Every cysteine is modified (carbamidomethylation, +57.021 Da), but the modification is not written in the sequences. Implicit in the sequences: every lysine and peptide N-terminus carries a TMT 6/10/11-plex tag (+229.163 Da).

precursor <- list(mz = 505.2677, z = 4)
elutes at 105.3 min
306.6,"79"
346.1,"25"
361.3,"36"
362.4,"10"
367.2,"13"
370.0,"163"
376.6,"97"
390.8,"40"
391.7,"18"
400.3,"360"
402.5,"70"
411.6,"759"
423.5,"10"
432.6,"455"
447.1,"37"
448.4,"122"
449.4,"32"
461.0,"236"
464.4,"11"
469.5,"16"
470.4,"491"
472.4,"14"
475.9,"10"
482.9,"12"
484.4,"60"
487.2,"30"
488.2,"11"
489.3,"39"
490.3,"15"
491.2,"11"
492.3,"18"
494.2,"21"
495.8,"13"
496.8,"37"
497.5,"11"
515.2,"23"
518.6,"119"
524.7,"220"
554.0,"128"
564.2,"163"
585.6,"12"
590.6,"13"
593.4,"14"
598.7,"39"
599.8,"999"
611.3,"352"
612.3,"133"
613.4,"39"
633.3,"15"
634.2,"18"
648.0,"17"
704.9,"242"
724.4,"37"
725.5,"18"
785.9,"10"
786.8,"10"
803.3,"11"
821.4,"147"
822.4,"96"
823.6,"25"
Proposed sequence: AHGSSILACAPLYSWR (prob. 0.90)
Monoisotopic mass: 2017.0407 Da | Precursor error: +0.5 ppm | Bonds covered: 4 of 15 | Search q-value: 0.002 | Species: Mus musculus | Measured neutral mass: 2017.042 Da | Order not fixed by the main ion series: A1-A10, Y13-S14, W15-R16
Marked peaks: y2 at 361.3; y2 13C at 362.4; y6 2+ at 411.6; y3 or b7 2+ at 448.4; b9 2+ or b4-H2O at 564.2; b10 2+ at 599.8; y4 at 611.3; y4 13C at 612.3; b12 2+ at 704.9; y5 at 724.4; y5 13C at 725.5; y6 at 821.4; y6 13C at 822.4

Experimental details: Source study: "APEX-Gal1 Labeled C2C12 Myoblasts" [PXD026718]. The origin of the sample is Mus musculus. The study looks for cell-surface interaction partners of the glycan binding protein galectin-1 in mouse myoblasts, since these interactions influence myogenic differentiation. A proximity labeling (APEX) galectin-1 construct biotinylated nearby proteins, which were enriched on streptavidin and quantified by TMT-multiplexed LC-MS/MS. Recorded for this sample: strain: C2C12; material: myoblast cells; treatment: APEX-galectin-1 proximity labeling; extract: streptavidin enrichment of biotinylated proteins. The peptides result from digestion with trypsin. These are CID spectra acquired on Orbitrap Fusion. Fragment m/z values are accurate only to about 0.5.